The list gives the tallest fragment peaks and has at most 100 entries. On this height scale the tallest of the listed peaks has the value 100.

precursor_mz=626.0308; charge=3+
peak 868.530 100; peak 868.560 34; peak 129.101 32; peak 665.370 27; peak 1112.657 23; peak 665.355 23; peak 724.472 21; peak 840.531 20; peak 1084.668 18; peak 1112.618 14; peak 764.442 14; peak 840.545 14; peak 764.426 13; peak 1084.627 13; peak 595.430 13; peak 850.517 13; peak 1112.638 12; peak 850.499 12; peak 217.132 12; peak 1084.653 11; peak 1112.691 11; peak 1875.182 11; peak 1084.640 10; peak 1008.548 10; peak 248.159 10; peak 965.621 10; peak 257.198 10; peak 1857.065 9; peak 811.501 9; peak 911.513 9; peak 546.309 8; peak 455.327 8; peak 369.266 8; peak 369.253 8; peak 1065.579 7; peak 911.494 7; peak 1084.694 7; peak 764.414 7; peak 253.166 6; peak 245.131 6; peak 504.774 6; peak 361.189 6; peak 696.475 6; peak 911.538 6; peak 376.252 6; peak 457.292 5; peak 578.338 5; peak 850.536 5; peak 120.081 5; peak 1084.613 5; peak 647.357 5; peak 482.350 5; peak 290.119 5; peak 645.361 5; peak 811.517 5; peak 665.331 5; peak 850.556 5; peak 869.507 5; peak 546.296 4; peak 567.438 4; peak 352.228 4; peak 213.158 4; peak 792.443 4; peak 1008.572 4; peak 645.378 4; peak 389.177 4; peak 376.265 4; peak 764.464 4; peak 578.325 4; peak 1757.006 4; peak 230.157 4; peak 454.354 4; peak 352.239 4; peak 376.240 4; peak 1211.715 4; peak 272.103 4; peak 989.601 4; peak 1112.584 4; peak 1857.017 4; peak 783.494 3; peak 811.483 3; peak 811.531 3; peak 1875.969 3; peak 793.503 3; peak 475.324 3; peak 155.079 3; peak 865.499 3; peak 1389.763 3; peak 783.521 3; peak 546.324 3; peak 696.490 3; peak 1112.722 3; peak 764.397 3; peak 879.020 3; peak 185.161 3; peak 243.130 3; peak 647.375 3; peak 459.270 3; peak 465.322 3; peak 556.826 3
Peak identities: 248.159: y2 +KT; 376.252: y3 +K; 475.324: y4 +V; 578.338: y5 +C; 665.370: y6 +S; 764.426: y7 +V; 911.494: y8 +F; 1008.548: y9 +P; 504.774: y9^2; 1065.579: y10 +G; 213.158: b2 +VL; 369.266: b3 +R; 482.350: b4 +I; 595.430: b5 +L; 724.472: b6 +E; 811.501: b7 +S; 868.530: b8 +G; 1112.638: b10 +PF; 556.826: b10^2; 1211.715: b11 +V; 1757.006: b16; 879.020: b16^2; 647.357: y6-H2O; 352.239: b3-NH3; 465.322: b4-NH3; 793.503: b7-H2O; 850.517: b8-H2O; 567.438: a5; 696.475: a6; 840.531: a8; 1084.653: a10; 290.119: int(VSC); 120.081: Imm-F
Assignment: VLRILESGPFVSCVKKT
Estimated probability: 99%
Chemical formula: C85H146N22O23S | Theoretical neutral mass: 1875.0652 Da | Precursor error: +2.9 ppm | Species: Bos taurus | Measured neutral mass: 1875.071 Da | Residues the ladder does not order: V1-L2

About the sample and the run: The biological source of the sample is Homo sapiens. HLA-DQ affinity purification with SPVL3 antibody from cell pellets, acid elution, offline C18 RP-HPLC fractionation at pH 2 (2-min fractions), with iRT peptides added; nanoLC C18 gradient, TripleTOF 5600, positive mode IDA with CID. Digestion: none; peptides measured without protease treatment. Acquisition instrument: TripleTOF 5600.